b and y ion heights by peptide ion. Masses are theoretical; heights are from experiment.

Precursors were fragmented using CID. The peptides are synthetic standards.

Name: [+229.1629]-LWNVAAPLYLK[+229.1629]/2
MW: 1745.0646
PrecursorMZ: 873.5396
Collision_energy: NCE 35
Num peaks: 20
343.254 28 b1
376.276 39 y1
489.360 26 y2
529.334 23 b2
643.377 48 b3
652.423 24 y3
742.445 89 b4
765.507 4 y4
813.482 96 b5
862.560 100 y5
884.519 71 b6
933.597 56 y6
981.572 2 b7
1004.634 75 y7
1094.656 9 b8
1103.703 17 y8
1217.745 30 y9
1257.719 21 b9
1370.803 25 b10
1403.825 37 y10

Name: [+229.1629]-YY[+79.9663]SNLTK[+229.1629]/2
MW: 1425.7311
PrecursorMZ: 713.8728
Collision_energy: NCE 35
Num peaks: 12
376.276 33 y1
393.234 12 b1
477.323 31 y2
590.407 15 y3
636.263 30 b2
704.450 100 y4
723.295 2 b3
791.482 19 y5
837.338 19 b4
950.422 27 b5
1034.512 32 y6
1051.470 5 b6

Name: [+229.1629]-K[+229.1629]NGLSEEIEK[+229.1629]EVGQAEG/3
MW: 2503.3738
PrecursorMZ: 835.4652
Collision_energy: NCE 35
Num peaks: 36
351.239 3 b2^2
379.750 5 b3^2
436.292 14 b4^2
461.199 3 y5
479.808 8 b5^2
544.329 19 b6^2
560.267 8 y6
587.428 8 b1
588.309 5 y9^2
608.851 68 b7^2
644.851 3 y10^2
665.393 24 b8^2
689.310 5 y7
701.471 51 b2
709.372 5 y11^2
729.914 38 b9^2
758.492 16 b3
773.894 5 y12^2
817.410 16 y13^2
871.577 8 b4
908.543 49 b10^2
958.609 11 b5
959.484 11 y16^2
973.064 59 b11^2
1022.598 100 b12^2
1046.568 16 y8
1051.109 54 b13^2
1087.651 8 b6
1115.138 41 b14^2
1150.657 16 b15^2
1175.611 30 y9
1216.694 5 b7
1288.695 5 y10
1329.778 5 b8
1417.737 5 y11
1458.820 3 b9

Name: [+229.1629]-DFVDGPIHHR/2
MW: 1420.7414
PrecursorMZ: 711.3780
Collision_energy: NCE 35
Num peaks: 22
312.178 7 y2
345.197 40 b1
358.701 2 y6^2
449.237 10 y3
465.749 3 y8^2
492.266 37 b2
539.283 3 y9^2
555.793 6 b8^2
562.321 3 y4
591.334 49 b3
624.322 11 b9^2
659.374 8 y5
706.361 48 b4
716.395 100 y6
763.382 7 b5
831.422 15 y7
860.435 3 b6
930.490 8 y8
973.519 13 b7
1077.559 19 y9
1110.578 13 b8
1247.637 16 b9

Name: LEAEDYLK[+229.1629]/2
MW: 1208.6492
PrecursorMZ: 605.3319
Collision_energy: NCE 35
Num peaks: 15
243.134 11 b2
314.171 9 b3
376.276 100 y1
443.214 12 b4
448.750 1 y5^2
484.269 13 y6^2
489.360 84 y2
548.790 6 y7^2
558.241 21 b5
652.423 29 y3
721.304 37 b6
767.450 30 y4
834.388 49 b7
896.493 13 y5
967.530 30 y6